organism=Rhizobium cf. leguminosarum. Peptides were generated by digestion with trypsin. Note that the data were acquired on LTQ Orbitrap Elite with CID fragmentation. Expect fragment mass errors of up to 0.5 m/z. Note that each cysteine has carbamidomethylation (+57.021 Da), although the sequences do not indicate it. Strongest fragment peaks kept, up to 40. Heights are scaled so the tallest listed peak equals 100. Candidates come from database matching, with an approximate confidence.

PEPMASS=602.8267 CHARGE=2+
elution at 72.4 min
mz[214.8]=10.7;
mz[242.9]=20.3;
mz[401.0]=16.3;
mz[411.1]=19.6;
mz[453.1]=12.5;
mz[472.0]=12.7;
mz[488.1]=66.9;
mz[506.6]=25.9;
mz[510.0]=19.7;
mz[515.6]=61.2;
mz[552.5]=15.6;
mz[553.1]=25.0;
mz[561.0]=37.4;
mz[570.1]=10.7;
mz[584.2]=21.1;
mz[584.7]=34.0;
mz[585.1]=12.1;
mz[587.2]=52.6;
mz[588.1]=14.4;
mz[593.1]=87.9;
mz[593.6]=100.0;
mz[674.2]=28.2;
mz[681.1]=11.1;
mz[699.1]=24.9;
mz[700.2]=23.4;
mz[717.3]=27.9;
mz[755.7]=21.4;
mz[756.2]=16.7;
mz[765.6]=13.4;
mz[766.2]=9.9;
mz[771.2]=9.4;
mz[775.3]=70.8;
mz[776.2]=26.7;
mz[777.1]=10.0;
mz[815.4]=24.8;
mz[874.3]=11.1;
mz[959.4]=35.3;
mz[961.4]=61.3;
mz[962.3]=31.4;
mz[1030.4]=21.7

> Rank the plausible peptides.
SSAGSDLVSLLR
Confidence: 0.99

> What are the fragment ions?
- 593.6: precursor-H2O^2
- 488.1: y4
- 515.6: y10^2
- 587.2: y5
- 959.4: y9
- 717.3: b8
- 699.1: b8-H2O
- 815.4: y7
- 1030.4: y10 or b11
- 401.0: y3
- 588.1: y5+i